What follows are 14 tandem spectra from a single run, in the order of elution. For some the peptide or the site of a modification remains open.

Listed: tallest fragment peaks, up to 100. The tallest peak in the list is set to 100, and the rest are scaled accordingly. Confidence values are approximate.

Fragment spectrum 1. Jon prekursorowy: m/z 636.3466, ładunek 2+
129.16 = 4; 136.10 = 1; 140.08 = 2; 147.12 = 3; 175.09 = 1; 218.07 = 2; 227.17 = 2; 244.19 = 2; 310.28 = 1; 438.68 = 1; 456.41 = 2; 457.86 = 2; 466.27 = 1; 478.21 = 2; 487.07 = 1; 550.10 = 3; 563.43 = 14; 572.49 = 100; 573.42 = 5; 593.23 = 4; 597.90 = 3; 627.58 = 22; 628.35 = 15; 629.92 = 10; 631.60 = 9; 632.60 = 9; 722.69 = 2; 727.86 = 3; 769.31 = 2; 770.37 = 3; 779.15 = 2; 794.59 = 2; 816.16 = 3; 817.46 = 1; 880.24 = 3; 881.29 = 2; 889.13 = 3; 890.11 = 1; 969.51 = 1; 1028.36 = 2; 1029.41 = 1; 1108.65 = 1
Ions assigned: nothing assigned
Peptide call: none found

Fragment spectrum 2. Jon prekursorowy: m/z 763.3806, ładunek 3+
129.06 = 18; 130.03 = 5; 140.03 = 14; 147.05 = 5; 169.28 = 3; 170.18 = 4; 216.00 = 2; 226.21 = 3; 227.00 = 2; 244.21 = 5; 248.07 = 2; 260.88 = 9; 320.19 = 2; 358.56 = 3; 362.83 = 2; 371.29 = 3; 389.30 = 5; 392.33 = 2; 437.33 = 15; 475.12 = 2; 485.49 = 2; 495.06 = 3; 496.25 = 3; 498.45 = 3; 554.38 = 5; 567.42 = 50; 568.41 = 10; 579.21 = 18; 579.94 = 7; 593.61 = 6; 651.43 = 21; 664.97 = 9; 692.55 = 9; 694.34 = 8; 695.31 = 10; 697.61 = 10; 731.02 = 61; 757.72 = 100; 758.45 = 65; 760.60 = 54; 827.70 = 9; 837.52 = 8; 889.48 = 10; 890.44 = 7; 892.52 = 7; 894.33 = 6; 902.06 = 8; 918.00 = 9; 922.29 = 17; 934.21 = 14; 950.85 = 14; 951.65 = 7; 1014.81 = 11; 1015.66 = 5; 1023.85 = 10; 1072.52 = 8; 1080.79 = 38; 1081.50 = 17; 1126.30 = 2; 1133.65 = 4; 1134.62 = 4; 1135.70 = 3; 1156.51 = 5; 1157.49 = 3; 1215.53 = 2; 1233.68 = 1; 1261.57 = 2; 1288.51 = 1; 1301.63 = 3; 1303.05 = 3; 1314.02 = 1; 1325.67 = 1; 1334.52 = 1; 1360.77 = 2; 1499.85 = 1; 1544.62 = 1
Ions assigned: {"147.05": "y1 +K", "389.30": "y3 +EL", "320.19": "y5^2 +IH", "579.21": "y9^2", "902.06": "y15^2", "760.60": "b13^2", "950.85": "b16^2 +EIH", "1014.81": "b17^2 +E", "129.06": "y1-H2O", "371.29": "y3-H2O", "758.45": "a7", "695.31": "b12-NH3^2 or b12-H2O^2", "757.72": "precursor-H2O^3"}
Peptide call: EQEVNVSVDMFKNEIHELK (0.25)

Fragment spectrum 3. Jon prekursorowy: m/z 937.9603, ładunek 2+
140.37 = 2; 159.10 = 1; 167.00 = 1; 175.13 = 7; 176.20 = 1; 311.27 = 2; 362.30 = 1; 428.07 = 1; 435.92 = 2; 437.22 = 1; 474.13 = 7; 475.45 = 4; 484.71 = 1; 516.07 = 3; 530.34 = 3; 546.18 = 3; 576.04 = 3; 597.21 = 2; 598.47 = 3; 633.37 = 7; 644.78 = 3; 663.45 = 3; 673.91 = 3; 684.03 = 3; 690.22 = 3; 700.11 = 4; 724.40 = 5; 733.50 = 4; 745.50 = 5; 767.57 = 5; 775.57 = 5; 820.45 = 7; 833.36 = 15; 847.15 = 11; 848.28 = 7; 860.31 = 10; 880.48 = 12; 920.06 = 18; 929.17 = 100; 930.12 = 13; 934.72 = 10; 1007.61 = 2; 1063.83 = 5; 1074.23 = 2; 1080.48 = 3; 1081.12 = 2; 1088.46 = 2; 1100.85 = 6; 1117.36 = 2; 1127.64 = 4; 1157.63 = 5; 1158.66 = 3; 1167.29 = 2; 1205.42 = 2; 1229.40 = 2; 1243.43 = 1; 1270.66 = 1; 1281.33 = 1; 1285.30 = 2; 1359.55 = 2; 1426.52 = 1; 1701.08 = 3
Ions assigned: nothing assigned
Peptide call: unassigned

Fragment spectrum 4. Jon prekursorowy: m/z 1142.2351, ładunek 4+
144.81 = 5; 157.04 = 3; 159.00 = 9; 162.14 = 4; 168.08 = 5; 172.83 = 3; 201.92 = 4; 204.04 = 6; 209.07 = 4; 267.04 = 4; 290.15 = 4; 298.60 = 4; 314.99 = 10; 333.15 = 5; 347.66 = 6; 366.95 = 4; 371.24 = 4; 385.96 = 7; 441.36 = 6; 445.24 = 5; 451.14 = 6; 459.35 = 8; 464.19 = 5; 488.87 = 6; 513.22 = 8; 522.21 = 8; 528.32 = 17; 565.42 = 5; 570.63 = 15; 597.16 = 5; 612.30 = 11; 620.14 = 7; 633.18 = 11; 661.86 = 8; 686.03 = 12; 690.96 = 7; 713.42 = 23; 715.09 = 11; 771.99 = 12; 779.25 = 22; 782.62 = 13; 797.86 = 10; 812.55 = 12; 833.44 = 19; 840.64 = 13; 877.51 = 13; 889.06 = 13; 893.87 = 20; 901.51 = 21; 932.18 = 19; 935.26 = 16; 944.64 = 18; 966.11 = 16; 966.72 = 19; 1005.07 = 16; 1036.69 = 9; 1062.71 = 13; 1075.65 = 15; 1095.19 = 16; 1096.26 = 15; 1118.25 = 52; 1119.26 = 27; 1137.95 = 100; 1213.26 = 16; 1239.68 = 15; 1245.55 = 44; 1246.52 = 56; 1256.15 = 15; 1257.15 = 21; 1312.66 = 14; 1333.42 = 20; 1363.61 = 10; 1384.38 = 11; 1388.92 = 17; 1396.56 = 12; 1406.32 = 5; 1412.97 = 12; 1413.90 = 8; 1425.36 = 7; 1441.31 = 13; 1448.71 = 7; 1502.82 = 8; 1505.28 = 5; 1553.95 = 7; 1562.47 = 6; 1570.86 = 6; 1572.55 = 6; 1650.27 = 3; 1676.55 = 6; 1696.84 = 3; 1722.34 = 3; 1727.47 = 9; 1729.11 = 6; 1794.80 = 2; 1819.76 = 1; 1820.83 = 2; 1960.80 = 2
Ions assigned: nothing assigned
Peptide call: no peptide assigned

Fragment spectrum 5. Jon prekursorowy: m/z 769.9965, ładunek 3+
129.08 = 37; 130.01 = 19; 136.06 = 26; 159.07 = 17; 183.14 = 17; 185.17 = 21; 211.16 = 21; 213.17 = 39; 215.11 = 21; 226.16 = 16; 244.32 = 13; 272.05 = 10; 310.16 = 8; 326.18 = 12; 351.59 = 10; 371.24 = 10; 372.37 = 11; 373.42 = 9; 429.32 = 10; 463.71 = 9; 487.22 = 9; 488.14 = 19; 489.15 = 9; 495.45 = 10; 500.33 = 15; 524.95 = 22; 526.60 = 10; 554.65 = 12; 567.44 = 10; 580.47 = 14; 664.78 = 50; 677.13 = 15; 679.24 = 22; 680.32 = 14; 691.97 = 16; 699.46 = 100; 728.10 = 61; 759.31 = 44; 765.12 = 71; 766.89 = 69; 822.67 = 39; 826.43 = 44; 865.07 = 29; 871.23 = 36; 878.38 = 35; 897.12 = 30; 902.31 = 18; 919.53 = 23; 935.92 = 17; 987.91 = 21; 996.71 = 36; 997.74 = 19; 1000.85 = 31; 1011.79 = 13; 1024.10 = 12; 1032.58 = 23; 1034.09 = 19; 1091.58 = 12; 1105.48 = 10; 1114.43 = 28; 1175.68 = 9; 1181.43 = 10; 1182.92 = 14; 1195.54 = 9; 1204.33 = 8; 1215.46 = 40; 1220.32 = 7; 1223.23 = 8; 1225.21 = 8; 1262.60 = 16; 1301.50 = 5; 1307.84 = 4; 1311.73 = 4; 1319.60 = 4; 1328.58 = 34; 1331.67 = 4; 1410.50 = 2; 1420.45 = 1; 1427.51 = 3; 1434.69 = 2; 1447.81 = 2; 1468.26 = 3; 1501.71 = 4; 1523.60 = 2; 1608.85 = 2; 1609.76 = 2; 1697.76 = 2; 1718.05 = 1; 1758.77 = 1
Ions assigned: nothing assigned
Peptide call: unidentified

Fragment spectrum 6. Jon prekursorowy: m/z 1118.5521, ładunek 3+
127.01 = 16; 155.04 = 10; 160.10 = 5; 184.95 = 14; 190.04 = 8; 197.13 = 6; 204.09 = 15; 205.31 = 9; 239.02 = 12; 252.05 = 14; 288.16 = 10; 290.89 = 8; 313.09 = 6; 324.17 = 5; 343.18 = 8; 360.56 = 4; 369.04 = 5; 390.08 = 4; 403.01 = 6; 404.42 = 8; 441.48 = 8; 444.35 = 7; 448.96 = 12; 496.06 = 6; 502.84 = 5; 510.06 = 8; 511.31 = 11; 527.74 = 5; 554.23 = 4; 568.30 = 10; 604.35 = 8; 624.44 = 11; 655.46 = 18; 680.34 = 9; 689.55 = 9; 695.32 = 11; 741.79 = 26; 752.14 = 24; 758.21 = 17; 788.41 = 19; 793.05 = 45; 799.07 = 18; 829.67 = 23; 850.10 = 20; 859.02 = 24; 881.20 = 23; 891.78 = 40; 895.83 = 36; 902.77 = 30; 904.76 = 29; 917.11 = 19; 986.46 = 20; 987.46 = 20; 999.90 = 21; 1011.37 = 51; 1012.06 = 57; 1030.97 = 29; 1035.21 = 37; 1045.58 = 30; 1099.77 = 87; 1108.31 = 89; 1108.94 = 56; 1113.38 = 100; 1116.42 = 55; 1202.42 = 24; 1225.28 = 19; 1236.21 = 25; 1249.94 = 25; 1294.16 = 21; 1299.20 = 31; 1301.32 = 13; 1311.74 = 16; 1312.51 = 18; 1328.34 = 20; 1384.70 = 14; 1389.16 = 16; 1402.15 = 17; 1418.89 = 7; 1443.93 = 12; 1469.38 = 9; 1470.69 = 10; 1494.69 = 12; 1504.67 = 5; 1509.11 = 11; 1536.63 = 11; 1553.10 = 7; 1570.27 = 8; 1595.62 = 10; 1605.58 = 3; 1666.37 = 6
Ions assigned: nothing assigned
Peptide call: no reliable match

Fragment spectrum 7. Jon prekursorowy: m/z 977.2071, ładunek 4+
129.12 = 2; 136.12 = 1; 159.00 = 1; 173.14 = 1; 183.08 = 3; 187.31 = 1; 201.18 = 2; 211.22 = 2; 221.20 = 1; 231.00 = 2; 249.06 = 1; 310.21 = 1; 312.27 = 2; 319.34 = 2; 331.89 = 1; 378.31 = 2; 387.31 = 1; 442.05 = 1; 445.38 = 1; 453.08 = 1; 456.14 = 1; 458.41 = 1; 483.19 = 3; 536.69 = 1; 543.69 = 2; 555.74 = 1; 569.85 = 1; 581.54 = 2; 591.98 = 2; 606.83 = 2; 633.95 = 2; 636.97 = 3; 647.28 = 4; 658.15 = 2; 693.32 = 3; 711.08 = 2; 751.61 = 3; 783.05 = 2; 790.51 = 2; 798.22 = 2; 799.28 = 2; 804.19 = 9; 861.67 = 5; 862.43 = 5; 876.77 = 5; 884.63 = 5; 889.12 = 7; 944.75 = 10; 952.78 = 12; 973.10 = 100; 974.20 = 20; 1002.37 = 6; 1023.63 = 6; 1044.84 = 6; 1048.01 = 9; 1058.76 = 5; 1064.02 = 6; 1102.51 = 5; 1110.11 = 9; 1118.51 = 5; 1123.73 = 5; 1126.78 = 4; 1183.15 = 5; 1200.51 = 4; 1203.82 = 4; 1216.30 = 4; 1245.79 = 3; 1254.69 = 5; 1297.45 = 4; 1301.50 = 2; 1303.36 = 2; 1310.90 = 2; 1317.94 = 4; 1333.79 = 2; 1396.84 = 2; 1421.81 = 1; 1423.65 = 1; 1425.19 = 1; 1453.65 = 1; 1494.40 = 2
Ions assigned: nothing assigned
Peptide call: no peptide assigned

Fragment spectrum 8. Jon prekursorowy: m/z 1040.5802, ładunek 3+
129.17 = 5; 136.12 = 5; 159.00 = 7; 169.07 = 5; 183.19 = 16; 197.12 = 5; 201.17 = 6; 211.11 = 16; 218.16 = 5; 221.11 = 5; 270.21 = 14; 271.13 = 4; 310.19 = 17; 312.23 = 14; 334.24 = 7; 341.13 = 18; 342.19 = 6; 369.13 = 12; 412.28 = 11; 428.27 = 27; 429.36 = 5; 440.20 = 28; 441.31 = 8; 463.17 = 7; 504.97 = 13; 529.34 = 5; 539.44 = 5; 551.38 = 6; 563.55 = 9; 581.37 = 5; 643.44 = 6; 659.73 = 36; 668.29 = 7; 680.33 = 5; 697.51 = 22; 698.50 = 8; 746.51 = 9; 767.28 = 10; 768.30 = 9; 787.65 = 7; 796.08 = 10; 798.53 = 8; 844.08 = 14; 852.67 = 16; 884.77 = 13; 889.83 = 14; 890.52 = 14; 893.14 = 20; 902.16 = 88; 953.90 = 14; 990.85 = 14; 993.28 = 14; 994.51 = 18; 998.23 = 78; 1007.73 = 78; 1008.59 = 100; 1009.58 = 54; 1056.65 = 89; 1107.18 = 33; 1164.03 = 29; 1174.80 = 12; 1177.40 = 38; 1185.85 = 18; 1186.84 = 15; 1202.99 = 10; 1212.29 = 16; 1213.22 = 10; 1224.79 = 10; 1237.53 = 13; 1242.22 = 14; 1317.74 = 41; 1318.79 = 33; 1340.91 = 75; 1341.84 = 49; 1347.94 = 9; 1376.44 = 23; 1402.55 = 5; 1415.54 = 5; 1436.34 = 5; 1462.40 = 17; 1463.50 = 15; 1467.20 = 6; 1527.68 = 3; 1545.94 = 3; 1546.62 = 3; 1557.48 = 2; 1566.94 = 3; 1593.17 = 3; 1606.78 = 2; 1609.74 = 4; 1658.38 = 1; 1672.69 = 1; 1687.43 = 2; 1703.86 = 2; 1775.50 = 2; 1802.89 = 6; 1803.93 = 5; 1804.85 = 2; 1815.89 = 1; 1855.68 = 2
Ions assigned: nothing assigned
Peptide call: no reliable match

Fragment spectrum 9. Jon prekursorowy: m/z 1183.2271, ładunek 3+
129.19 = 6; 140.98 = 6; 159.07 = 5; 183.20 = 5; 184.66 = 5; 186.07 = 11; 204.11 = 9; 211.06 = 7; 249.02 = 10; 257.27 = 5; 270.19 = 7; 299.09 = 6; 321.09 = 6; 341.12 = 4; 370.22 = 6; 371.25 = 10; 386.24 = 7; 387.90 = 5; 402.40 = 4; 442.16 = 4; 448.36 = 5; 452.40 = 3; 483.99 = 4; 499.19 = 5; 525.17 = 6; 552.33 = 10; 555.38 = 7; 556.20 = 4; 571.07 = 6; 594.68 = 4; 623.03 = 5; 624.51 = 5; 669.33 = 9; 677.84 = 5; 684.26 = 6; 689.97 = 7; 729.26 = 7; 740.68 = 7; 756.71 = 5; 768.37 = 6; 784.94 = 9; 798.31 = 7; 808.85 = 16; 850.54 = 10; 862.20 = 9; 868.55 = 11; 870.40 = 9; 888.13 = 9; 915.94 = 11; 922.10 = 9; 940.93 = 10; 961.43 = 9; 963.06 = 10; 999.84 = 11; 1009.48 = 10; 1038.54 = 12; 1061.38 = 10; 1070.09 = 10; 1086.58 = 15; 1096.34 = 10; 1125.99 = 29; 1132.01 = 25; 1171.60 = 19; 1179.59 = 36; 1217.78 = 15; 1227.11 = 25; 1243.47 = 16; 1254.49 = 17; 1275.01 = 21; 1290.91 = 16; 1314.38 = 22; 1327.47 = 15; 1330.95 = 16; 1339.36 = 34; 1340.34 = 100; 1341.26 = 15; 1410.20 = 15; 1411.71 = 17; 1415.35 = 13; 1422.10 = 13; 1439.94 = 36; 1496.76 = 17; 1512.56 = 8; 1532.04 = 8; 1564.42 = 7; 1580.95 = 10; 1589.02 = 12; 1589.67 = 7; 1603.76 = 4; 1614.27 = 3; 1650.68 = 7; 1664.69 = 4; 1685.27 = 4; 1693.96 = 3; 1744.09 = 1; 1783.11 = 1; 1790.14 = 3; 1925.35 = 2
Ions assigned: nothing assigned
Peptide call: unknown

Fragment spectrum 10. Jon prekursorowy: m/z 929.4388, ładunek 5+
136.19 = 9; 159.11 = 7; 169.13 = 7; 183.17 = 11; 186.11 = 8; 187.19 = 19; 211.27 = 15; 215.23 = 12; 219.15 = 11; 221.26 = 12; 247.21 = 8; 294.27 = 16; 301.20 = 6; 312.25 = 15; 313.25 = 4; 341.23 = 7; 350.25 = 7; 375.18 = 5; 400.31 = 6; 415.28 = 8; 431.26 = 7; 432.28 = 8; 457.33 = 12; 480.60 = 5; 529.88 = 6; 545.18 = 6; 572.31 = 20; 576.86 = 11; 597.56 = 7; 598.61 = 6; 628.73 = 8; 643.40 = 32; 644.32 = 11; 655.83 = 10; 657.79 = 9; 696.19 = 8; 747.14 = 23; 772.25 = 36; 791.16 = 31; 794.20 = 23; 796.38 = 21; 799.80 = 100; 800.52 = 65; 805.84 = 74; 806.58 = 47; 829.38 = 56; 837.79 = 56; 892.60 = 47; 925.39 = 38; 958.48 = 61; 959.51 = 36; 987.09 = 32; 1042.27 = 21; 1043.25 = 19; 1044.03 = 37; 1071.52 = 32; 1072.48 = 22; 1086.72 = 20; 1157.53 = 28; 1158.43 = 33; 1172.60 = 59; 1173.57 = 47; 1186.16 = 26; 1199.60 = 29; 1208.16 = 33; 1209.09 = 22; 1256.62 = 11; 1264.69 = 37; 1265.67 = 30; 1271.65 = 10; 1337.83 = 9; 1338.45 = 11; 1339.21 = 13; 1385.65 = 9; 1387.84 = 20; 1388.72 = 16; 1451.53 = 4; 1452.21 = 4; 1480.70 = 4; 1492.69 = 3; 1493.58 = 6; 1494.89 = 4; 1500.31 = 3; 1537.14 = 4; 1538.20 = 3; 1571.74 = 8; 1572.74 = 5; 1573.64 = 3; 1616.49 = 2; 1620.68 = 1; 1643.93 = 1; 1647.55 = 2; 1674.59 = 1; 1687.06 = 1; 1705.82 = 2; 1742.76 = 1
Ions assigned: nothing assigned
Peptide call: no peptide assigned

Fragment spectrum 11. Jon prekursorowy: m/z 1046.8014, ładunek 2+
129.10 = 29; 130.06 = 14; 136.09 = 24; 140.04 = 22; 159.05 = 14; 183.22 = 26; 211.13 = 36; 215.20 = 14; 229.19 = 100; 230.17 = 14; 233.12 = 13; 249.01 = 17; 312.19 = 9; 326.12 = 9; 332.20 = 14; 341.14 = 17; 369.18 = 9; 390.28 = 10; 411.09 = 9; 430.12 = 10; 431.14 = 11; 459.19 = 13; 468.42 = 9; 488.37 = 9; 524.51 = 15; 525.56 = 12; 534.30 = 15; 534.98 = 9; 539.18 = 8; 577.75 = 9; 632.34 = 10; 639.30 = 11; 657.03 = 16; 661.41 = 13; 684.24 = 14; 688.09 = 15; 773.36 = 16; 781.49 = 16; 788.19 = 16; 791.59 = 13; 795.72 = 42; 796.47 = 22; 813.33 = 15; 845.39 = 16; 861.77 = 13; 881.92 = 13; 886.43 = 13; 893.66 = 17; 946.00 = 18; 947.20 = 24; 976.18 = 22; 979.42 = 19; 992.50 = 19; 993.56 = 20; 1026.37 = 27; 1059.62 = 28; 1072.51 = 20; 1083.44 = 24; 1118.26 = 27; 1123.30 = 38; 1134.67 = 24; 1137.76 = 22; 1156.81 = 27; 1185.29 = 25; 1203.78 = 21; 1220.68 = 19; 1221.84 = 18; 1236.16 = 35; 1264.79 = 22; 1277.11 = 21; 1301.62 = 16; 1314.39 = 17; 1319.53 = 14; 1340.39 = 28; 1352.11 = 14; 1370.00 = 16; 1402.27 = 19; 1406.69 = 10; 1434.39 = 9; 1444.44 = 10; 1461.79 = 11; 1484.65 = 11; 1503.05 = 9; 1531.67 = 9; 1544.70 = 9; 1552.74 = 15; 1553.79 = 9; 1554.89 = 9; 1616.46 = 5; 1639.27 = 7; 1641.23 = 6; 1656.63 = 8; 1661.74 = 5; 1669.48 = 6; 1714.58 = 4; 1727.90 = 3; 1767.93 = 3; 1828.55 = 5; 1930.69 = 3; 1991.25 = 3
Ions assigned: nothing assigned
Peptide call: no peptide assigned

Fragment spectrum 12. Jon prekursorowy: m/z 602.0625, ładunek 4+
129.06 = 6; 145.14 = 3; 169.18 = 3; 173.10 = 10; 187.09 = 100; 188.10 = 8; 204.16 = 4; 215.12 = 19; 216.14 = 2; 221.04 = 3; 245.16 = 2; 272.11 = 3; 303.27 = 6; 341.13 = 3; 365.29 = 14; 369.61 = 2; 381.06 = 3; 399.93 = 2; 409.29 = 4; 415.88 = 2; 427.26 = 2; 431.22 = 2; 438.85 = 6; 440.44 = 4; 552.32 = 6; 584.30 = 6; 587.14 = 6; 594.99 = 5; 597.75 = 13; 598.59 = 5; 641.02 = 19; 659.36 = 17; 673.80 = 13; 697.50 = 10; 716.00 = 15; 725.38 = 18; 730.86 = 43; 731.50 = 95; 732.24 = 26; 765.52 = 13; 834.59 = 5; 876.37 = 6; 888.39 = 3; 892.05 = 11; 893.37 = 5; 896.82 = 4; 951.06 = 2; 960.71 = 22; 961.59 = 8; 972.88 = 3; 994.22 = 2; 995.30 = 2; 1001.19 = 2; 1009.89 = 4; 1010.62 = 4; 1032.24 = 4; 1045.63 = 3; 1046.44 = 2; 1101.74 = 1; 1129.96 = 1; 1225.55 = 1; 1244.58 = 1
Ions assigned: nothing assigned
Peptide call: no peptide assigned

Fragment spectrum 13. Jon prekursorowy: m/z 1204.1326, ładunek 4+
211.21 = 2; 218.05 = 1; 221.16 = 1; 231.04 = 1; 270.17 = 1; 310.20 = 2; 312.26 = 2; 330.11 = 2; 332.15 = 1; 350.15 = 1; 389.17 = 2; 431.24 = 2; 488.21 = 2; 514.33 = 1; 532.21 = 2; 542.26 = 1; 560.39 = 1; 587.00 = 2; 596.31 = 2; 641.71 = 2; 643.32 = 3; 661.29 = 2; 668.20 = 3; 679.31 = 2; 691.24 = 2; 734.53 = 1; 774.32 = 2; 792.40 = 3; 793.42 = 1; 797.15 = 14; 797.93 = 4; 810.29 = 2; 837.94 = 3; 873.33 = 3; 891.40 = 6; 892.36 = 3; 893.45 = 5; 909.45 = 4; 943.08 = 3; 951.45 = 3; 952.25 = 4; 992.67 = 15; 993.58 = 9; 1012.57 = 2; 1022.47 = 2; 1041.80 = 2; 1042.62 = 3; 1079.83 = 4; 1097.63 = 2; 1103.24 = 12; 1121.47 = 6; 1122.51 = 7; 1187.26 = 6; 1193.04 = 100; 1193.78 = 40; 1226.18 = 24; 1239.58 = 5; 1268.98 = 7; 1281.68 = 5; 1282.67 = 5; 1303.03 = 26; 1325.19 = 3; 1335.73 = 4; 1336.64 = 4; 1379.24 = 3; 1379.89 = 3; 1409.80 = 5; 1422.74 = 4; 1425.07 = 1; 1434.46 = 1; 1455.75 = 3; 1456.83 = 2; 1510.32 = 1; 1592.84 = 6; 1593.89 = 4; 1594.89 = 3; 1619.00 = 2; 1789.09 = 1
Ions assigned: nothing assigned
Peptide call: unknown

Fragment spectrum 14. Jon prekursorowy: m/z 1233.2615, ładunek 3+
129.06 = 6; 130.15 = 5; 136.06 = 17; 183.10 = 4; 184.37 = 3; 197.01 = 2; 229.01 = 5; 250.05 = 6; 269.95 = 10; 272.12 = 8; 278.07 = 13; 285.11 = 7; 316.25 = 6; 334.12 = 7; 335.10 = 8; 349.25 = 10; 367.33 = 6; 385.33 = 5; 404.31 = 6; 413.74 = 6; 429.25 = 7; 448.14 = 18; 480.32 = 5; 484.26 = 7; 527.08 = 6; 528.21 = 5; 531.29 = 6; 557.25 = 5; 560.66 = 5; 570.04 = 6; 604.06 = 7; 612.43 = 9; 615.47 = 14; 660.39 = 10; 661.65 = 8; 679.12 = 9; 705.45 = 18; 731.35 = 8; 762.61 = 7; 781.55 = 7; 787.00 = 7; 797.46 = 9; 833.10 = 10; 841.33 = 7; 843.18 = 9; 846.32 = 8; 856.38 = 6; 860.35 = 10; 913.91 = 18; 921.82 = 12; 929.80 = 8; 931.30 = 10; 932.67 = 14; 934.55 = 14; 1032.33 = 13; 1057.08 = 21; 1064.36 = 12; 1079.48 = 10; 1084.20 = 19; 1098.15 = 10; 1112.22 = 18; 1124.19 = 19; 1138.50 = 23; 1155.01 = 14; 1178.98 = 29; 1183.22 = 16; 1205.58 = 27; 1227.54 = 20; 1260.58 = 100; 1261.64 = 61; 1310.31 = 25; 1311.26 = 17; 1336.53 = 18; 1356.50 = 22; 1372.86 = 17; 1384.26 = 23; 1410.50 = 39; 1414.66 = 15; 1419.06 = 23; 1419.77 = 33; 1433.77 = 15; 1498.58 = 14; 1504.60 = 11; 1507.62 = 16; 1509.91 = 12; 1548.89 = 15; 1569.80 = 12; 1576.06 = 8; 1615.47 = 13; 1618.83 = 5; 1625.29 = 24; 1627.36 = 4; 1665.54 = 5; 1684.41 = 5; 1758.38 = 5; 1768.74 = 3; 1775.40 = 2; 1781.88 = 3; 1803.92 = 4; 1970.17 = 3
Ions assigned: nothing assigned
Peptide call: unassigned

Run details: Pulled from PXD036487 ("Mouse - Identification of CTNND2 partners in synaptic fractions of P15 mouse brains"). The biological material was derived from Mus musculus. Recorded for this sample: strain: Swiss; material: brain synaptic membrane fraction; time: postnatal day 15. For digestion, trypsin was used. MS/MS on Orbitrap Fusion, fragmentation by HCD. MS2 resolution: low (0.5 m/z tolerance).